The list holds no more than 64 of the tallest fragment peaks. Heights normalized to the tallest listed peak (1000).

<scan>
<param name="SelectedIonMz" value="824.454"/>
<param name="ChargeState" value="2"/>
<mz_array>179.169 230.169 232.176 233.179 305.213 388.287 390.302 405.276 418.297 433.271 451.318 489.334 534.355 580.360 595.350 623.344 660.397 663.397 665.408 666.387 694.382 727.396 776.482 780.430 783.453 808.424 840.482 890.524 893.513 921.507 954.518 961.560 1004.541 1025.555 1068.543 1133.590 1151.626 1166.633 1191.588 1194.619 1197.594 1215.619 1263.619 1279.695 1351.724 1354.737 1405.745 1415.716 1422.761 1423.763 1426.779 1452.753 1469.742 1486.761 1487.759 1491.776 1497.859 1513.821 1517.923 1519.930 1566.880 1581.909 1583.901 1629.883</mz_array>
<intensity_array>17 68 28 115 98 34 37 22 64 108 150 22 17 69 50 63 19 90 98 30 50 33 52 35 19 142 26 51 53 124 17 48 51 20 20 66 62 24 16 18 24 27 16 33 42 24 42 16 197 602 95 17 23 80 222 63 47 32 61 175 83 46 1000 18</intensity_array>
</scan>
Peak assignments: 451.318 y1 | 580.360 y2 | 727.396 y3 | 840.482 y4 | 954.518 y5 | 1025.555 y6 | 433.271 b1 | 623.344 b2 | 694.382 b3 | 808.424 b4 | 921.507 b5 | 1068.543 b6 | 1197.594 b7 | 663.397 y3-CH4SO | 776.482 y4-CH4SO | 890.524 y5-CH4SO | 961.560 y6-CH4SO | 1151.626 y7-CH4SO | 1004.541 b6-CH4SO | 1133.590 b7-CH4SO | 405.276 a1 | 595.350 a2 | 666.387 a3 | 780.430 a4 | 893.513 a5 | 305.213 intact tag
Leading candidate: [TMTpro]-QW[Trp->Kynurenin]ANLM[Oxidation]EK[TMTpro] (prob. 90%)
Bonds covered: 7 of 7; Measured neutral mass: 1646.893 Da; Residues whose order the peaks leave open: none

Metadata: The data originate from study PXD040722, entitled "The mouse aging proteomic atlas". Taxonomy: Mus musculus. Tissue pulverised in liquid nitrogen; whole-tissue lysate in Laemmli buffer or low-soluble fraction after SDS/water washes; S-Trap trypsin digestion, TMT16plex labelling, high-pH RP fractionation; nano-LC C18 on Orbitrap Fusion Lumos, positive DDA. Experimental condition: strain: C57BL/6J; genotype: wild type; mixed in run: ages 6, 15, 24 and 30 months. The protein sample was treated with trypsin for digestion. What were the spectra measured on? Orbitrap Fusion Lumos.